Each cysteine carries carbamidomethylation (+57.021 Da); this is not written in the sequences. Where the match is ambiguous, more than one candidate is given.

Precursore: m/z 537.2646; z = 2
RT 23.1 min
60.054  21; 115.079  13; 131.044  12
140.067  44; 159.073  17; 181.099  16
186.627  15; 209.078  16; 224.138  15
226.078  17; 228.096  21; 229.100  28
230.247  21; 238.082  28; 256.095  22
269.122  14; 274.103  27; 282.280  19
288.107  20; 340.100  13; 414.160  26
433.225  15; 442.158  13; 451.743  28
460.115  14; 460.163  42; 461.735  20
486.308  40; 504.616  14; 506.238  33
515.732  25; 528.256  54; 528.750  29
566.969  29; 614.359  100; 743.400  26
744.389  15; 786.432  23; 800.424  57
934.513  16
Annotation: b3-H2O at 256.095 | b3 at 274.103 | b5-H2O at 442.158 | b5 at 460.163 | y4 at 486.308 | parent-H2O++ at 528.256 | parent-NH3++ at 528.750 | y6 at 614.359 | y7 at 743.400 | y8 at 800.424
Peptide call: DGTGEGAPTIR
Conf.: fairly confident
Other contenders: n/a
Mods: none
Elemental formula: C43H72N14O18
Precursor error: -0.2 ppm
Explained intensity: 40%
Observed mass: 1072.515 Da

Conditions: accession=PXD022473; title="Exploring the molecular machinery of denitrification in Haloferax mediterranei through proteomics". Derived from Haloferax mediterranei ATCC 33500. Recorded for this sample: strain: R-4 (ATCC 33500); material: membrane fraction (detergent micelles); genotype: wild type; treatment: anaerobic with 50 mM nitrate (denitrifying); time: 6 days anaerobic incubation; medium: 20% salt water with 0.5% yeast extract; extract: Triton X-100 solubilised membrane proteins; method: reversed-phase peptide LC, positive ESI QTOF, Auto MS/MS. The protease here was trypsin. Fragmentation type: CID.